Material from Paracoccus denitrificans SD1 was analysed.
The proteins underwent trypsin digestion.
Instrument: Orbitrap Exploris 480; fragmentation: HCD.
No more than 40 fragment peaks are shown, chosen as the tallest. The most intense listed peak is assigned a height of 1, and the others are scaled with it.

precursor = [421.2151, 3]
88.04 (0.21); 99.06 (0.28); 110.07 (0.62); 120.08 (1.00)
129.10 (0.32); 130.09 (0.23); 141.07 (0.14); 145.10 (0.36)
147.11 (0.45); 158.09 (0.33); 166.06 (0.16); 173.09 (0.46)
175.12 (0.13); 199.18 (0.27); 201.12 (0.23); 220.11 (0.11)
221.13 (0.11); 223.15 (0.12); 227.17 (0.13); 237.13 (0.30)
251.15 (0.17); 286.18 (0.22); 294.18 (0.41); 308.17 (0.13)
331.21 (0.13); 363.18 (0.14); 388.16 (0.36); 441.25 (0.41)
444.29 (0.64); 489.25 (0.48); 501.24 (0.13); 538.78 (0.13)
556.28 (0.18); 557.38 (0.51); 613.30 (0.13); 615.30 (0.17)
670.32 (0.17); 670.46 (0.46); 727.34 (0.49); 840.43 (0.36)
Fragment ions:
m/z 147.11: y1
m/z 294.18: y2
m/z 441.25: y3
m/z 221.13: y3++
m/z 556.28: y4
m/z 613.30: y5
m/z 670.32: y6
m/z 727.34: y7
m/z 840.43: y8
m/z 489.25: y9++
m/z 538.78: y10++
m/z 129.10: y1-H2O
m/z 130.09: y1-NH3
m/z 158.09: a2
m/z 223.15: internal-HL-CO
m/z 237.13: internal-VH
m/z 251.15: internal-HL
m/z 308.17: internal-AVH
m/z 88.04: imm. D
m/z 110.07: imm. H
m/z 120.08: imm. F
Interpretation: NAVHLGGGDFFK
Match confidence: near certain
Other contenders: none in contention
Calculated mass: 1260.6251 Da
Precursor mass error: -1.3 ppm
Bond coverage: 10 of 11
Species: Paracoccus denitrificans
Order taken from the database: N1-A2